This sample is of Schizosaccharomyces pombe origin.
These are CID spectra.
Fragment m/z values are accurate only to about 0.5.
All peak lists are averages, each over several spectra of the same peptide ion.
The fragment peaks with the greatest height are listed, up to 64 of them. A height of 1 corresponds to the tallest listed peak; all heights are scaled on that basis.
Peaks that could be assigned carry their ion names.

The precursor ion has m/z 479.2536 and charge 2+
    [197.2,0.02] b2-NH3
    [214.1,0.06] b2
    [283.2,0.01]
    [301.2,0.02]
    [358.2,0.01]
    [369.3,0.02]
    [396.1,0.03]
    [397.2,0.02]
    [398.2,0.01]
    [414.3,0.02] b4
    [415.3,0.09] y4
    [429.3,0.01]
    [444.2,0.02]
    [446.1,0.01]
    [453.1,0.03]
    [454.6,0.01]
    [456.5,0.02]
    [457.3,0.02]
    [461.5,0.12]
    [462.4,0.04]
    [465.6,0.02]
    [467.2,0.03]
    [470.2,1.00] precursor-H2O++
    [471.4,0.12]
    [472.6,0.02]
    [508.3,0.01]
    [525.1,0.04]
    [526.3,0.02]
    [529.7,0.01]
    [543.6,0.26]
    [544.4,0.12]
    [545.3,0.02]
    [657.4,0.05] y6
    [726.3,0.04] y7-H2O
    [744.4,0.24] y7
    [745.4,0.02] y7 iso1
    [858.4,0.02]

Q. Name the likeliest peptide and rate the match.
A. {"VNSIEGPNK": "99%"}

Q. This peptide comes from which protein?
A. Probable GTP cyclohydrolase-2 (rib1, Q9P7M9), residues 272 to 280.

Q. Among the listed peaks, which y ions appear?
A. y4, y6 and y7.

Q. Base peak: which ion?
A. The m/z 470.2 peak is precursor-H2O++, meaning the whole peptide after loss of water.

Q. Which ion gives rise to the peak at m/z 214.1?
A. The ion observed at m/z 214.1 is b2. It represents the first 2 residues (VN), charge 1+.